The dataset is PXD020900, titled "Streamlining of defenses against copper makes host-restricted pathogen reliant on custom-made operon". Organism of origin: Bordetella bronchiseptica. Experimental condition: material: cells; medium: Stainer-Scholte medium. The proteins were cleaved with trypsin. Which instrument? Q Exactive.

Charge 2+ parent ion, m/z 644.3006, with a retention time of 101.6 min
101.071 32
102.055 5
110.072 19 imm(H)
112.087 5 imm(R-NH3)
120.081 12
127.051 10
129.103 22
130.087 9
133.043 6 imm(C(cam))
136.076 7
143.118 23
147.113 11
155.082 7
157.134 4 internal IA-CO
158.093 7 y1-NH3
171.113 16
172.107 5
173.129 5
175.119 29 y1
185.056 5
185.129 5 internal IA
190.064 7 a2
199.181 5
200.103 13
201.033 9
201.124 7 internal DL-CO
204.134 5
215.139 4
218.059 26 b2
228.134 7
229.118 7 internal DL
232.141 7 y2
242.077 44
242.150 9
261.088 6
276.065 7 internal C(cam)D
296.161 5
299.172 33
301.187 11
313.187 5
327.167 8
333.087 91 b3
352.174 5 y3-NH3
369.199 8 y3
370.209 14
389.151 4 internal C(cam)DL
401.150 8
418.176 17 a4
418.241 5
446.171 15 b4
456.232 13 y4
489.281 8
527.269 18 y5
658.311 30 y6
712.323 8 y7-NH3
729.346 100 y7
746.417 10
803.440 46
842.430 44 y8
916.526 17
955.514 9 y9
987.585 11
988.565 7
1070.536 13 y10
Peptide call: GC(cam)DLIAMASHGR - near certain
PTMs: carbamidomethylation on C2
Monoisotopic mass: 1286.5860 Da
Error: +0.5 ppm
Backbone bonds with an ion: 10 of 11
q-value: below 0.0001
Protein match: Universal stress family protein (L490_2472, A0ABR4RI98)
Location: 107-118
Taxon: Bordetella bronchiseptica
Neutral mass: 1286.587 Da
Residues whose order the peaks leave open: G1-C2